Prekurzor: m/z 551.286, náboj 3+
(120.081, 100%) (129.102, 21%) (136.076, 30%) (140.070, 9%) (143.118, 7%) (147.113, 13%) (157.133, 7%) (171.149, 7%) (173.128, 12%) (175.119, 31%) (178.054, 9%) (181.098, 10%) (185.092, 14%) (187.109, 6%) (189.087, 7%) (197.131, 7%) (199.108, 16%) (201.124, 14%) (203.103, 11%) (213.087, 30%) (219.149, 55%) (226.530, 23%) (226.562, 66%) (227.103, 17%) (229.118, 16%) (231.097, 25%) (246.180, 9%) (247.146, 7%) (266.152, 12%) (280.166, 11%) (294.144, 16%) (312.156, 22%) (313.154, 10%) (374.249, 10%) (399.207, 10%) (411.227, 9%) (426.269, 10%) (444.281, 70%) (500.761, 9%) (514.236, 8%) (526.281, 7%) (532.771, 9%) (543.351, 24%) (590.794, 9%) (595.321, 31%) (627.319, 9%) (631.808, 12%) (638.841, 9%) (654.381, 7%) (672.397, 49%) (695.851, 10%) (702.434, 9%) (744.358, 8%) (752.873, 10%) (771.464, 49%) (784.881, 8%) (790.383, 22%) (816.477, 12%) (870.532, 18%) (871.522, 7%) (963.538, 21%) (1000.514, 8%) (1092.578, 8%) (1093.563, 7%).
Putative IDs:
#1 FVESPEFNTNLAKR, probability 99%
Modified residues: none
Elemental formula: C74H114N20O23
Monoisotopic mass: 1650.8366 Da
Share of listed intensity explained: 26%
Bond coverage: 9 of 13
Protein match: Protein phosphatase 2A regulatory B subunit (FOMPIDRAFT_68442, S8FYH2)
Residues the ladder does not order: F1-V2, T9-L11, A12-K13
Peak labels: 120.081 immonium F, 175.119 y(1)+, 219.149 a(2)+, 247.146 b(2)+, 374.249 y(3)+, 595.321 y(10)++, 638.841 y(11)++, 702.434 y(6)+, 816.477 y(7)+, 963.538 y(8)+, 1092.578 y(9)+
Probably mixed in: ETVVEVPTVK (2+), giving 147.113 y(1)+, 231.097 b(2)+, 246.180 y(2)+, 444.281 y(4)+, 543.351 y(5)+, 672.397 y(6)+, 771.464 y(7)+, 870.532 y(8)+

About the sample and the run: In terms of species, the sample is from Fomitopsis pinicola. The digesting enzyme was trypsin. The instrument was Orbitrap Exploris 480.